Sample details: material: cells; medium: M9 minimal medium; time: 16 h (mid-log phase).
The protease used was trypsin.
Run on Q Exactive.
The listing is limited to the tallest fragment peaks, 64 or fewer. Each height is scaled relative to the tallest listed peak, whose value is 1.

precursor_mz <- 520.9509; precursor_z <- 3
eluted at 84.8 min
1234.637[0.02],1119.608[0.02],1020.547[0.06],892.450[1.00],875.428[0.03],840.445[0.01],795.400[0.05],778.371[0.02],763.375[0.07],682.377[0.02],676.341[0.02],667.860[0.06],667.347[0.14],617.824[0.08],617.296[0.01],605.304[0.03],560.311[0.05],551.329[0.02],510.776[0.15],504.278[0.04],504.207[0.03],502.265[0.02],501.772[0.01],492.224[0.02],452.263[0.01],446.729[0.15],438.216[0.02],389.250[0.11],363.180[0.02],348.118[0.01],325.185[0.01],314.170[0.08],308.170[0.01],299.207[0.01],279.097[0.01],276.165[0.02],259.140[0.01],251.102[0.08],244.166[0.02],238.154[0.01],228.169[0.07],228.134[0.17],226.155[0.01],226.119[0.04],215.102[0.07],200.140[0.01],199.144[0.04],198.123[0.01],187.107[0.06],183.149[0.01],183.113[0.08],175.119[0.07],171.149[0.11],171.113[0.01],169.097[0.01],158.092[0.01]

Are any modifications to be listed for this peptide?
No, there is none to report.

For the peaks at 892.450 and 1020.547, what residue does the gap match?
The spacing comes out at 128.097. That corresponds to lysine (K), residue mass 128.095.

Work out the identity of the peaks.
y1 175.119, y2 276.165, y3 389.250, y4 504.278, y6 795.400, y7 892.450, y7²⁺ 446.729, y8 1020.547, y8²⁺ 510.776, y9 1119.608, y9²⁺ 560.311, y10 1234.637, y10²⁺ 617.824, b3 228.134, y1-NH3 158.092, y2-NH3 259.140, y6-NH3 778.371, y7-NH3 875.428, y7-NH3²⁺ 438.216, y8-H2O²⁺ 501.772, y8-NH3²⁺ 502.265, a3 200.140, AV internal 171.113, VV-CO internal 171.149, VD-CO internal 187.107, PQ-CO internal 198.123, VV internal 199.144, VD internal 215.102, PQ internal 226.119, KP internal 226.155, VK internal 228.169, YD-CO internal 251.102, YD internal 279.097, VVD internal 314.170, PQYD internal 504.207, PQYDI internal 617.296

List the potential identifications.
GAVVDVKPQYDITR
Confidence: 0.99
Runners-up: none